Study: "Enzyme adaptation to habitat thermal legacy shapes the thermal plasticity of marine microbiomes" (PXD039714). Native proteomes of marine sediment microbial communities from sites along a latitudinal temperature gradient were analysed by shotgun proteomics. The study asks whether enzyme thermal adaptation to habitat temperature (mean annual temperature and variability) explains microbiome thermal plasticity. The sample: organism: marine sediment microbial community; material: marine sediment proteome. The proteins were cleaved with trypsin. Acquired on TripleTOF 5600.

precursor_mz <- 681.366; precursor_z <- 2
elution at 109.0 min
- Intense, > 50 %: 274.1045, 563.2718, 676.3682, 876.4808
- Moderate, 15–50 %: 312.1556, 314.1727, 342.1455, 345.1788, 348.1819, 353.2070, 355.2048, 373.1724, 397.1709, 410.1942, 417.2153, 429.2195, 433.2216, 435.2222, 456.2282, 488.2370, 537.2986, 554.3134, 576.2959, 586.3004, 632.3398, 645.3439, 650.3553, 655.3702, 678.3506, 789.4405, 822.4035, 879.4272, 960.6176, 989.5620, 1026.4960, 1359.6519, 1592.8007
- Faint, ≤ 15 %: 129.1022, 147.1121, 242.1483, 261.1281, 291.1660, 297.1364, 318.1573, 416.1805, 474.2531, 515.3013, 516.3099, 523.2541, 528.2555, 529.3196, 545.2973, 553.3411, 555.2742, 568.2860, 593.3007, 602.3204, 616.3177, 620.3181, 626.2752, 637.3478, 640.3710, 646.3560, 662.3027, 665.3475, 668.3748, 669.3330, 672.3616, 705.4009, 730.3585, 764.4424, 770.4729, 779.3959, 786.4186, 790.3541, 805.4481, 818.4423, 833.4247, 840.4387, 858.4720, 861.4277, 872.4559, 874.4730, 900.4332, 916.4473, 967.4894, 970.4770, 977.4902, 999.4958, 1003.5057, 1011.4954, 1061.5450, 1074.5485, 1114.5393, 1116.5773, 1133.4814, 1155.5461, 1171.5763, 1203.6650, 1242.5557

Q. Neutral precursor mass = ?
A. Mass (neutral) 1360.717 Da, computed as (m/z − 1.00728) × 2.

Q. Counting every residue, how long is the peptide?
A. Peptide length = 15 residues.

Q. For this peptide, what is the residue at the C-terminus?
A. K, that is, lysine.

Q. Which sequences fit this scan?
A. TGDVISLIGASGSGK - confident

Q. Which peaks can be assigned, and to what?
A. [(129.1022, "y1-H2O"), (147.1121, "y1"), (242.1483, "int IGA"), (274.1045, "b3"), (291.1660, "y3"), (345.1788, "a4"), (348.1819, "y4"), (373.1724, "b4"), (417.2153, "y5-H2O"), (435.2222, "y5"), (488.2370, "y6-H2O"), (555.2742, "b6-H2O"), (563.2718, "y7"), (672.3616, "prec-H2O^2"), (676.3682, "y8"), (789.4405, "y9"), (858.4720, "y10-H2O"), (876.4808, "y10"), (989.5620, "y11"), (1203.6650, "y13")]